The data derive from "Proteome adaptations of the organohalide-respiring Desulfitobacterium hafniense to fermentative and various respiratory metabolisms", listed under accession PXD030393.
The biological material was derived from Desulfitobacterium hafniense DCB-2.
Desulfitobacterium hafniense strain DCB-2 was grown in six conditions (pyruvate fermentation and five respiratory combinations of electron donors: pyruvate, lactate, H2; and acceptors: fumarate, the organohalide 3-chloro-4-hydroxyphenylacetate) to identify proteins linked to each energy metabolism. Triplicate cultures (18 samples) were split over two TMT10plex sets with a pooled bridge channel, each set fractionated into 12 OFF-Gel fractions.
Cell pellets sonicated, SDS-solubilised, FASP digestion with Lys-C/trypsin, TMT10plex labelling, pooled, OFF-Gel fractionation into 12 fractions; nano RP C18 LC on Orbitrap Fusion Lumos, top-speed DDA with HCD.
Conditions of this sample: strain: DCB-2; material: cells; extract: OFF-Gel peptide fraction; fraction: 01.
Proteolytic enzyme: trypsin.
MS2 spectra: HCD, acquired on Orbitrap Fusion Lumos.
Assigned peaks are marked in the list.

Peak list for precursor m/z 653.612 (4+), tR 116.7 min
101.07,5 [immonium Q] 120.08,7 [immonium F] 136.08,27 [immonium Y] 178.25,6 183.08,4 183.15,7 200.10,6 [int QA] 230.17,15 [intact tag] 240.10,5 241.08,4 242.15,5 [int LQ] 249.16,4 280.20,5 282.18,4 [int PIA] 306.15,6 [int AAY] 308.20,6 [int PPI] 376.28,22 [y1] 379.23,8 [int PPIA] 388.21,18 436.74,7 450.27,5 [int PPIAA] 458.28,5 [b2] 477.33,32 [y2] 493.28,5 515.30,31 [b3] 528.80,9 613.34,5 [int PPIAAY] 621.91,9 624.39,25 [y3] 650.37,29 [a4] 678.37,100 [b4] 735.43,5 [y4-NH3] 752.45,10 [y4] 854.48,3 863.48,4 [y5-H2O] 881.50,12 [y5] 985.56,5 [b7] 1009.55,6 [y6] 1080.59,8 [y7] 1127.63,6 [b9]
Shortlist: {"(tmt)-VEGYPPIAAYLQAQEQFTK(tmt)": "99%"}
Mods: a TMT 6/10/11-plex tag on the N-terminus and a TMT 6/10/11-plex tag on K19; Matched intensity: 83%; Bonds covered: 12 of 18; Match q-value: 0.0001; Species: Desulfitobacterium hafniense